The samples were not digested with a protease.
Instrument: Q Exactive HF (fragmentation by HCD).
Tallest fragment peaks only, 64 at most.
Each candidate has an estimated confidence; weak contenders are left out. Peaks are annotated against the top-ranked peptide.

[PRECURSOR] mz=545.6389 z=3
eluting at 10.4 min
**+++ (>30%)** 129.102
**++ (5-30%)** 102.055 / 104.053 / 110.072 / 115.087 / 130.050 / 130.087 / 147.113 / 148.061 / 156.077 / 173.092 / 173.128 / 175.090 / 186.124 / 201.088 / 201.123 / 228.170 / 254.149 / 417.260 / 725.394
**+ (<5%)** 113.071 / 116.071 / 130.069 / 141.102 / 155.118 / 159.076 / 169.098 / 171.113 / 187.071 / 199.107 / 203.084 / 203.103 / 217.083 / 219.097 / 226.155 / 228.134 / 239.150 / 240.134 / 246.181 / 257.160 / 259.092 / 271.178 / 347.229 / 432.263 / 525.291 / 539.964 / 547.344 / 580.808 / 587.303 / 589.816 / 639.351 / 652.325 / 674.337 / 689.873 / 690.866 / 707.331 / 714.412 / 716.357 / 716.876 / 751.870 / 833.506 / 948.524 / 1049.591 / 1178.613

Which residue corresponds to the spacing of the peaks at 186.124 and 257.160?
With a residue mass of 71.037, alanine (A) matches the gap of 71.036.

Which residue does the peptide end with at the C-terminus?
Lysine (K).

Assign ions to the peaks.
y1 (147.113); y2 (246.181); y3 (347.229); y5 (547.344); y8 (833.506); y8²⁺ (417.260); y9 (948.524); y10 (1049.591); y10²⁺ (525.291); y11 (1178.613); y11²⁺ (589.816); y12²⁺ (639.351); y13²⁺ (689.873); y14²⁺ (725.394); b2 (186.124); b3 (257.160); y1-H2O (129.102); y1-NH3 (130.087); y2-H2O (228.170); y11-H2O²⁺ (580.808); y14-NH3²⁺ (716.876); b2-NH3 (169.098); b3-H2O (239.150); b3-NH3 (240.134); prec-NH3³⁺ (539.964); imm E (102.055)

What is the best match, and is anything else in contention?
GKATVETDTGKTVTVK [high]

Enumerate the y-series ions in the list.
y1, y2, y3, y5, y8, y9, y10, y11, y12, y13 and y14.

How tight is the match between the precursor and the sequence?
Calc. m/z 545.6368, error +3.8 ppm.